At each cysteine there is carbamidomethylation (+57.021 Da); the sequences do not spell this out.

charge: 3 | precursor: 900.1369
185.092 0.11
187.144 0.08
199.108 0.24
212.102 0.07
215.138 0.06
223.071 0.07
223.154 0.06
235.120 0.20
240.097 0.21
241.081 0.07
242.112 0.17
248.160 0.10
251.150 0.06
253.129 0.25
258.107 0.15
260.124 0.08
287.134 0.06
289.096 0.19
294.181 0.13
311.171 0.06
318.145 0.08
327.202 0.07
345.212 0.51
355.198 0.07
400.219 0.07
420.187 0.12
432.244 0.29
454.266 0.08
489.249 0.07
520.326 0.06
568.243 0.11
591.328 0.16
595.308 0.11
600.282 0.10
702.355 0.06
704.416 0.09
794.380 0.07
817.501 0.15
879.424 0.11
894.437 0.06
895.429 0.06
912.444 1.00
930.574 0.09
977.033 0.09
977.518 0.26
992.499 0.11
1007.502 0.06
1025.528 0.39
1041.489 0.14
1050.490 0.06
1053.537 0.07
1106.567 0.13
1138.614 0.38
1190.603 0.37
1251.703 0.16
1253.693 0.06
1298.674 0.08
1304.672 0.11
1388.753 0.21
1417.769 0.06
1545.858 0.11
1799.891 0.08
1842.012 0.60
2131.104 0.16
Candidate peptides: {"EQPTICQPSLGVHIILPGYYSPTK": 0.90}
Bonds covered: 11 of 23; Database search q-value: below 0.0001; Observed mass: 2697.389 Da; Order not shown by the fragments: E1-Q2, P3-Q7, P8-V12, P17-Y19, T23-K24
Ions assigned: {"248.160": "y2", "345.212": "y3", "432.244": "y4", "595.308": "y5", "912.444": "y8", "1025.528": "y9", "1138.614": "y10", "1251.703": "y11", "1388.753": "y12", "1842.012": "y17", "258.107": "b2", "327.202": "y3-H2O", "894.437": "y8-H2O", "977.033": "y18-NH3 2+", "240.097": "b2-H2O", "241.081": "b2-NH3", "185.092": "int PS", "187.144": "int TI-CO", "199.108": "int PT", "215.138": "int TI", "223.154": "int HI-CO", "251.150": "int HI", "289.096": "int CQ", "318.145": "int PGY", "355.198": "int PSLG", "454.266": "int PSLGV", "568.243": "int PGYYS", "591.328": "int PSLGVH", "600.282": "int PTICQ"}

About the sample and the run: The sample derives from Schistosoma mansoni. The sample: material: male posterior third (back end); time: adult, 45 days after mouse infection; sex: male. The protein sample was treated with trypsin for digestion.